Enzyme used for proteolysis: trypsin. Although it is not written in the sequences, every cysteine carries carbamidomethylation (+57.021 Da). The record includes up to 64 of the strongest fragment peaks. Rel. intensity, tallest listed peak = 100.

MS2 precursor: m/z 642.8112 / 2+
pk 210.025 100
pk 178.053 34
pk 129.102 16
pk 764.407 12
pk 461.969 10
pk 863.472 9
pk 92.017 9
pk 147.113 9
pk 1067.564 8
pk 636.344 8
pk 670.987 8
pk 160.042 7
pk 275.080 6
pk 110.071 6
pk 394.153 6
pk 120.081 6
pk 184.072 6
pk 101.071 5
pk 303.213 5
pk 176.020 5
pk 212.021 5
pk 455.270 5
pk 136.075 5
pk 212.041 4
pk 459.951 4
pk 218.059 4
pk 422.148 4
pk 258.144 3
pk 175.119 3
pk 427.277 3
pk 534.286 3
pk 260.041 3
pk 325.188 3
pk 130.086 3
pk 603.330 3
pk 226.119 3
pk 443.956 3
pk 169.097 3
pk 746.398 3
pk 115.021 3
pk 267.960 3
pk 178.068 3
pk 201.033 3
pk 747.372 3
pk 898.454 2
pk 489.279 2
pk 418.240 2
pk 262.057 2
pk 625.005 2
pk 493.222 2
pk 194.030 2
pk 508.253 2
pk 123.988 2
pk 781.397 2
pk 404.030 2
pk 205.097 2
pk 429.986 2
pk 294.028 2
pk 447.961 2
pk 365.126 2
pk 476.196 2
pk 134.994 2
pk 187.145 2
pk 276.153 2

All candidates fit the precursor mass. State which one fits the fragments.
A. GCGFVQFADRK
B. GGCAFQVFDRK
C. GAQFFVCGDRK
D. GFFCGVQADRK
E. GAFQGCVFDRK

A, GCGFVQFADRK.

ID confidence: confident
Annotated peaks: 147.113 (y1), 303.213 (y2), 418.240 (y3), 489.279 (y4), 636.344 (y5), 764.407 (y6), 863.472 (y7), 1067.564 (y9), 534.286 (y9++), 218.059 (b2), 275.080 (b3), 422.148 (b4), 129.102 (y1-H2O), 130.086 (y1-NH3), 746.398 (y6-H2O), 747.372 (y6-NH3), 394.153 (a4), 365.126 (internal CGF), 101.071 (imm. Q), 120.081 (imm. F)